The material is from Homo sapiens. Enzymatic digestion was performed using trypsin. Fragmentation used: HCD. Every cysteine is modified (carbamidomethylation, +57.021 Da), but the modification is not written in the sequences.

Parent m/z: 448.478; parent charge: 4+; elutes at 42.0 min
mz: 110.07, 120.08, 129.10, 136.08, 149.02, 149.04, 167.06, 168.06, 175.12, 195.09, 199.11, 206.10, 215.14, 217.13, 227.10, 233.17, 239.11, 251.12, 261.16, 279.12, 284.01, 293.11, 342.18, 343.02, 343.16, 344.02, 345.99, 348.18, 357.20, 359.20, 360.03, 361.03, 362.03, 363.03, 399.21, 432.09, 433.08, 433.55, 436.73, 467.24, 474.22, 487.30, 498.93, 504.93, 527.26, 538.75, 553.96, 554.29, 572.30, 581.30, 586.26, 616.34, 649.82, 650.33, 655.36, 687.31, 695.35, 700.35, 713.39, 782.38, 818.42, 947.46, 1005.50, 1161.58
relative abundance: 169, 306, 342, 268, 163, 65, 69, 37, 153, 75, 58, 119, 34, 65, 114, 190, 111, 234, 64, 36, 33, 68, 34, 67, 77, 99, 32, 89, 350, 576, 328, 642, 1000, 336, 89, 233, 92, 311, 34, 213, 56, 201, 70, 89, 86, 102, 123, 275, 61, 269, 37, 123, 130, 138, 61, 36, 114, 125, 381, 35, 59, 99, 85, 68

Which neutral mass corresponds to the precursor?
With 1.00728 as the proton mass, (m/z − 1.00728) × 4 = 1789.883 Da.

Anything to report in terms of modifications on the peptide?
No.

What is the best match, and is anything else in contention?
MFITHGVYEPEKPSR
Confidence: 0.99

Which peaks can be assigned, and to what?
imm H at 110.07 | imm F at 120.08 | imm Y at 136.08 | y1+ at 175.12 | int HG at 195.09 | int EP-CO at 199.11 | int IT at 215.14 | int EP at 227.10 | int FI-CO at 233.17 | int TH at 239.11 | a2+ at 251.12 | int FI at 261.16 | b2+ at 279.12 | int YE at 293.11 | y3-NH3+ at 342.18 | y6++ at 357.20 | y3+ at 359.20 | y11+++ at 433.55 | y12+++ at 467.24 | y4+ at 487.30 | y13+++ at 504.93 | y14+++ at 553.96 | y10-H2O++ at 572.30 | y10++ at 581.30 | y5+ at 616.34 | y11++ at 649.82 | y11++ 13C at 650.33 | y12++ at 700.35 | y6+ at 713.39 | y8+ at 1005.50

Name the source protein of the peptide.
Fanconi anemia group M protein (FANCM, Q8IYD8), residues 640 to 654.